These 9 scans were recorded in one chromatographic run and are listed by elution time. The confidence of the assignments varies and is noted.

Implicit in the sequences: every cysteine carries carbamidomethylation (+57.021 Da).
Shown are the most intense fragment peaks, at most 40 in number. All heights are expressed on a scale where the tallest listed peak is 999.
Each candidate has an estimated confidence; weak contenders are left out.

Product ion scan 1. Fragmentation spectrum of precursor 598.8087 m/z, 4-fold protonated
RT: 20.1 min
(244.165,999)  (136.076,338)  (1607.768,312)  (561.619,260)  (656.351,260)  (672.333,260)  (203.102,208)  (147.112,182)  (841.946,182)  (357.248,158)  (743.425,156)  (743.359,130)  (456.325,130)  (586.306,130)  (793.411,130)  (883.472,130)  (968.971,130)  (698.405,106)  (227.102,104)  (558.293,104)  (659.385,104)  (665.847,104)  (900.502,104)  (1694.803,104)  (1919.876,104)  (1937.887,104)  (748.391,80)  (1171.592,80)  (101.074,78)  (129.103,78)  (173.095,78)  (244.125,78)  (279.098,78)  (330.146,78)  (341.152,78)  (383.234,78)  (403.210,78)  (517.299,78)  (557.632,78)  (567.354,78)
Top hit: TTLSKDQHFLSAYDSNQVIPK
Estimated probability: 0.90
Other candidates: none in contention
Measured neutral mass: 2391.206 Da | Order not shown by the fragments: L3-L10, S11-D14, N16-Q17
Assigned peaks: 129.103 (y1-H2O), 136.076 (Imm-Y), 147.112 (y1), 203.102 (b2), 244.165 (y2), 279.098 (int. YD), 357.248 (y3), 456.325 (y4), 567.354 (y5-NH3), 586.306 (b10 2+), 968.971 (b17 2+), 1171.592 (b10), 1607.768 (b14), 1694.803 (b15), 1919.876 (b17-NH3)

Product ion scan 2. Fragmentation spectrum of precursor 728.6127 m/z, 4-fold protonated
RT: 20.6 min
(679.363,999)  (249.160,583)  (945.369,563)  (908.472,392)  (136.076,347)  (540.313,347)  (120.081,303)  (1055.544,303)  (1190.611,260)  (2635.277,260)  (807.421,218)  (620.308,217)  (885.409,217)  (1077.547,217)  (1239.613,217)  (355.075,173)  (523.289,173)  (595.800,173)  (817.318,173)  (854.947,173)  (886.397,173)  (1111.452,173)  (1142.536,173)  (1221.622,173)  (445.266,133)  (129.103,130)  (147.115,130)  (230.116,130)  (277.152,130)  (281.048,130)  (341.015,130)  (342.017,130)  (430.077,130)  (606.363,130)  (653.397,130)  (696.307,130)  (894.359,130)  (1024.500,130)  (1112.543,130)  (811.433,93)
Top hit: YLNTEHAGGM(ox)LSFGVKPIDSGDKSPFK
Estimated probability: 0.90
Other candidates: none in contention
Measured neutral mass: 2910.422 Da | Order not shown by the fragments: Y1-L2, N3-H6, A7-G8, G9-L11, F13-K16, P17-D22, K23-F26
Assigned peaks: 120.081 (Imm-F), 129.103 (y1-H2O), 136.076 (Imm-Y), 147.115 (y1), 249.160 (a2), 277.152 (b2), 595.800 (y11 2+), 606.363 (y5), 811.433 (y15 2+), 854.947 (y16 2+), 886.397 (b8), 1077.547 (y21 2+), 1190.611 (y11), 2635.277 (y25)
Probably mixed in: YGHNETDQPSFTQPLMYR (3+), giving 679.363 (y5), 807.421 (y6), 945.369 (b8), 1239.613 (y10)

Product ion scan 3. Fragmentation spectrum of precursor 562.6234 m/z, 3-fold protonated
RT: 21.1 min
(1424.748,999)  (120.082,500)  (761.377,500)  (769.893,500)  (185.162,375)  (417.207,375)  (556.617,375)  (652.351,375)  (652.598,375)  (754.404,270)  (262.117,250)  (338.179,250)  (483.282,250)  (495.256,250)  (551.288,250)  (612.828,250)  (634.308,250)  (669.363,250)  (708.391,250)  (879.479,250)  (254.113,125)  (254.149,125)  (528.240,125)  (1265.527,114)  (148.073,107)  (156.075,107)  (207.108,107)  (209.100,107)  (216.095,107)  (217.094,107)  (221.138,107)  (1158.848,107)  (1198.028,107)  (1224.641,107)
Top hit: FNSLDLAERLENHK
Estimated probability: 0.90
Other candidates: none in contention
Measured neutral mass: 1684.848 Da | Order not shown by the fragments: D5-A7, E8-K14
Assigned peaks: 120.082 (Imm-F), 262.117 (b2), 556.617 (prec-H2O 3+), 612.828 (y10 2+), 669.363 (y11 2+), 761.377 (b7), 769.893 (y13 2+), 1224.641 (y10), 1424.748 (y12)

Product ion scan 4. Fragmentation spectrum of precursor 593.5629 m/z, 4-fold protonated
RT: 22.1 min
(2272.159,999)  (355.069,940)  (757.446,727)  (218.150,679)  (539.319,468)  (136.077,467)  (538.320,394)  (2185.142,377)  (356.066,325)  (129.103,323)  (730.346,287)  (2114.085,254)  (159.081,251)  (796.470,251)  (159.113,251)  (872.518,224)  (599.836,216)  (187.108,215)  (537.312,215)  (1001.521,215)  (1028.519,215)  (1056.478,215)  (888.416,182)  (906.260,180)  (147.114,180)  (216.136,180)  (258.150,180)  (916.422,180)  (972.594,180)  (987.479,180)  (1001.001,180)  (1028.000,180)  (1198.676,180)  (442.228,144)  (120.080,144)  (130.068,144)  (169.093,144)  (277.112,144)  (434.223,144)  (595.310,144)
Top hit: VSAISSHFASWPESKPIITDAK
Estimated probability: 0.90
Other candidates: none in contention
Measured neutral mass: 2370.222 Da | Order not shown by the fragments: S5-S10, P12-K15, P16-I18, T19-D20
Assigned peaks: 120.080 (Imm-F), 129.103 (y1-H2O), 147.114 (y1), 159.113 (a2), 187.108 (b2), 216.136 (int. SK), 218.150 (y2), 258.150 (b3), 434.223 (y4), 442.228 (int. PESK), 599.836 (y11 2+), 757.446 (y7), 987.479 (b10), 1001.001 (y18 2+), 1198.676 (y11), 2114.085 (y19), 2185.142 (y20), 2272.159 (y21)

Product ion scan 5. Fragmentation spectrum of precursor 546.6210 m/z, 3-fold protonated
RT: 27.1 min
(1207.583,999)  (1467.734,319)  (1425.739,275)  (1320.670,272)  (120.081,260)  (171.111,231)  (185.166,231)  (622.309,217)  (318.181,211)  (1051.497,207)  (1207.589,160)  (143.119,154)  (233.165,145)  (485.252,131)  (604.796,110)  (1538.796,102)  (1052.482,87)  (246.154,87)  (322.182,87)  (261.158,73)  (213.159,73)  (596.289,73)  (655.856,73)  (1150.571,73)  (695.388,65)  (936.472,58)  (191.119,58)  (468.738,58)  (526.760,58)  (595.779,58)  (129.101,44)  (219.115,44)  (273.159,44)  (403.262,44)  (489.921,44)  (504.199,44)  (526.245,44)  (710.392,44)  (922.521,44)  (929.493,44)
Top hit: VAFLGVDSNLHYFR
Estimated probability: 0.99
Other candidates: none in contention
Measured neutral mass: 1636.841 Da | Order not shown by the fragments: S8-L10, F13-R14
Assigned peaks: 120.081 (Imm-F), 143.119 (a2), 171.111 (b2), 233.165 (int. FL-CO), 261.158 (int. FL), 318.181 (b3), 322.182 (y2), 468.738 (y7 2+), 485.252 (y3), 489.921 (y12 3+), 526.245 (y8 2+), 595.779 (y10-NH3 2+), 622.309 (y4), 936.472 (y7), 1051.497 (y8), 1150.571 (y9), 1207.583 (y10), 1320.670 (y11), 1467.734 (y12), 1538.796 (y13)

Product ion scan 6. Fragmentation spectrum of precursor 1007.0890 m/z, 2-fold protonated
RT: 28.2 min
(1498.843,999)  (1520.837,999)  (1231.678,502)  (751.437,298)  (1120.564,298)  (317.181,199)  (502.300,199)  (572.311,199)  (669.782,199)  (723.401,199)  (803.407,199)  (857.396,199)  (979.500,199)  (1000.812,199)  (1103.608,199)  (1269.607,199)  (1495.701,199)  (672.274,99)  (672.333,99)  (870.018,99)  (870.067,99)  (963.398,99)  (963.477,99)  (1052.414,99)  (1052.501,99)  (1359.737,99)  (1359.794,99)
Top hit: VLSLLQKPIFGESVVAANK
Estimated probability: 0.60
Other candidates: none in contention
Measured neutral mass: 2012.163 Da
Assigned peaks: 502.300 (y5), 1231.678 (y12), 1359.737 (y13)

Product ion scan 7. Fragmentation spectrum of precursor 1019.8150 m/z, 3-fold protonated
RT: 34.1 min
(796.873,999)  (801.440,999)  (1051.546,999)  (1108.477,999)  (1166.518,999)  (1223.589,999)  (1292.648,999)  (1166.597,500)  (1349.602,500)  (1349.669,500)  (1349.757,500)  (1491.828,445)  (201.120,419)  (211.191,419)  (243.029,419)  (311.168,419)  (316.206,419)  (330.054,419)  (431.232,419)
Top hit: AVEEHGQDIDALANELEGDYSLEAAEIR
Estimated probability: 0.60
Other candidates: none in contention
Measured neutral mass: 3056.423 Da
Assigned peaks: 796.873 (b15 2+), 801.440 (y7), 1051.546 (y9), 1223.589 (y11)

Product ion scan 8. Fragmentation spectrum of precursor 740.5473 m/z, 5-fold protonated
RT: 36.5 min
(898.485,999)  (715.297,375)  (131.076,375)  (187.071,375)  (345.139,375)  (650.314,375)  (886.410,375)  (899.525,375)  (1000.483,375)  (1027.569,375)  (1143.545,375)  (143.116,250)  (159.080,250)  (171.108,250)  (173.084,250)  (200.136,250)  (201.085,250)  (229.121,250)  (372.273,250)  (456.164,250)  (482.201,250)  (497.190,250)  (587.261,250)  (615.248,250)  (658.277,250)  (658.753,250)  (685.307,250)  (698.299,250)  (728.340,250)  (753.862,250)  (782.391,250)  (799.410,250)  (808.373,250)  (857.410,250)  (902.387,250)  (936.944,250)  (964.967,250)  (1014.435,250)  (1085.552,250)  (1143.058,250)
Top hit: SAADLEVEAEAEGAADAVAGLEEDAESAEPVDNTPKK
Estimated probability: 0.60
Other candidates: none in contention
Measured neutral mass: 3697.700 Da
Assigned peaks: 345.139 (b4), 587.261 (b6), 886.410 (b9), 898.485 (y8), 964.967 (y18 2+), 1000.483 (y19 2+), 1143.058 (y22 2+)

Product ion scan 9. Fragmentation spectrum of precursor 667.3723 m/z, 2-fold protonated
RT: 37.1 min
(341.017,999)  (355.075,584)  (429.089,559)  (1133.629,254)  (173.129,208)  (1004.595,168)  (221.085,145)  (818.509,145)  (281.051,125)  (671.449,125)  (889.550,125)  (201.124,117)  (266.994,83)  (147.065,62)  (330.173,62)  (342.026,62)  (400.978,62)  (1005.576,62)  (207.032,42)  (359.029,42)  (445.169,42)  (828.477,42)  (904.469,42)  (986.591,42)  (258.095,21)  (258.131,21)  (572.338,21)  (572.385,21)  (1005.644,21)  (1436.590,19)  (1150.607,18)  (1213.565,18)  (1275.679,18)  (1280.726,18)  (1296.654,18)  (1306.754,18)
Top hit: SLEDAFVALAGIK
Estimated probability: 0.99
Other candidates: none in contention
Measured neutral mass: 1332.730 Da | Order not shown by the fragments: S1-L2, A8-K13
Assigned peaks: 173.129 (a2), 201.124 (b2), 330.173 (b3), 572.385 (y6), 671.449 (y7), 818.509 (y8), 889.550 (y9), 986.591 (y10-H2O), 1004.595 (y10), 1133.629 (y11)

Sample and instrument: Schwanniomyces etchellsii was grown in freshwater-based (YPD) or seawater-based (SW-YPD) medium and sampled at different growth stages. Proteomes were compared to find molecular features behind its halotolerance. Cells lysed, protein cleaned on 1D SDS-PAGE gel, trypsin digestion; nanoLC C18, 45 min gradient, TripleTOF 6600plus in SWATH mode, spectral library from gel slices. The sample: organism: Schwanniomyces etchellsii; strain: CECT 11406; material: yeast cells. Digestion of the proteins employed trypsin. The instrument used was TripleTOF 6600+.